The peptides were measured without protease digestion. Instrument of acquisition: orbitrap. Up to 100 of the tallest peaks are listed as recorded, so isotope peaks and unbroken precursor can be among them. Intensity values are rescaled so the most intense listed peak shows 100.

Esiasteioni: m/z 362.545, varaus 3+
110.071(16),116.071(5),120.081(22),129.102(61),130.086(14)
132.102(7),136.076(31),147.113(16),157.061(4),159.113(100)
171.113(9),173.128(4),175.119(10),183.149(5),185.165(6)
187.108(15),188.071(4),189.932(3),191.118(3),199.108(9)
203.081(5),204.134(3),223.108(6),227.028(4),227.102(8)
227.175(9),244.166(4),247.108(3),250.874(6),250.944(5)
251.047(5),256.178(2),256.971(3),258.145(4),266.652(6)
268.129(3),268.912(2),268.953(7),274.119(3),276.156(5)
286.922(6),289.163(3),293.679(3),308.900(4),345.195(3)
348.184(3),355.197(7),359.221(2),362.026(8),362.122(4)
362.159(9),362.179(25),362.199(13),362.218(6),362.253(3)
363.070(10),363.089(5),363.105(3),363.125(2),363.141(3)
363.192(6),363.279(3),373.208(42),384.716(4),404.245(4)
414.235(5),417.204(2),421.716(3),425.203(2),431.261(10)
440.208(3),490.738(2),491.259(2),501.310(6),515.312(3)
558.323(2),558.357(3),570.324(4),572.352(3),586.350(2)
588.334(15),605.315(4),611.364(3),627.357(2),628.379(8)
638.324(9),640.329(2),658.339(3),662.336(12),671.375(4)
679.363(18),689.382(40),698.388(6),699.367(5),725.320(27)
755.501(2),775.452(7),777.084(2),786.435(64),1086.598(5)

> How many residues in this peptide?
The peptide is 10 residues long.

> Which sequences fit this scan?
SVLPTSKPEK
Assignment confidence: 0.99

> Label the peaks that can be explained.
129.102 y1-H2O; 130.086 y1-NH3; 147.113 y1; 159.113 a2; 171.113 internal-PT-CO; 187.108 b2; 199.108 internal-PT; 227.102 internal-PE; 258.145 y2-H2O; 276.156 y2; 345.195 y6(2+); 355.197 y3-H2O; 373.208 y3; 384.716 y7-H2O(2+); 414.235 internal-PTSK; 570.324 y5-H2O; 588.334 y5; 640.329 internal-PTSKPE; 671.375 y6-H2O; 689.382 y6; 786.435 y7

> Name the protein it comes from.
Rab11 family-interacting protein 1 (RAB11FIP1, Q6WKZ4), residues 236 to 245.

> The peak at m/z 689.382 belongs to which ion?
The peak at m/z 689.382 is assigned to y6, which represents the last 6 residues (TSKPEK), charge 1+.

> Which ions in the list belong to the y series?
y1, y2, y3, y5, y6 and y7.